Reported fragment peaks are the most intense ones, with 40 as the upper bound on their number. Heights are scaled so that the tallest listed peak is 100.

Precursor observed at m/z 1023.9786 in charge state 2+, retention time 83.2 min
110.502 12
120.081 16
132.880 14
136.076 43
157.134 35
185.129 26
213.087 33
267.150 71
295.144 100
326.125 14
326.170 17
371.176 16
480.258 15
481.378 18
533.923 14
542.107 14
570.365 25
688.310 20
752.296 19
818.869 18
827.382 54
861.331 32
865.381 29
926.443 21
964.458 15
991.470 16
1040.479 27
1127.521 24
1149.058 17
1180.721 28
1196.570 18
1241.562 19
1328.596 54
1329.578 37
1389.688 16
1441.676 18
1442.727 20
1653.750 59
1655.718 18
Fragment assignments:
| m/z | ion |
|---|---|
| 120.081 | Imm-F |
| 213.087 | internal PD |
| 267.150 | a2 |
| 295.144 | b2 |
| 326.170 | internal PDI |
| 480.258 | y4 |
| 818.869 | y15-NH3^2 |
| 827.382 | y15^2 |
| 926.443 | y8 |
| 1040.479 | y9 |
| 1127.521 | y10 |
| 1241.562 | y11 |
| 1328.596 | y12 |
| 1441.676 | y13 |
| 1653.750 | y15 |
Leading candidate: FFVPDISNSNSMIDAFSR (confident, 99%)
PTMs: none; Chemical formula: C91H135N23O29S; Precursor mass error: -4.4 ppm; Cleavages seen: 9 of 17; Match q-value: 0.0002; Protein's organism: Homo sapiens; Observed mass: 2045.943 Da; Residues whose order the peaks leave open: P4-D5, S11-D14, A15-R18

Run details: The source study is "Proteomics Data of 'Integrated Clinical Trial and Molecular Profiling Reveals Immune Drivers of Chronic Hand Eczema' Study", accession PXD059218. The sample derives from Homo sapiens. Sample conditions: material: skin. Digestion enzyme: trypsin. Recorded with HCD fragmentation (instrument: Orbitrap Exploris 480).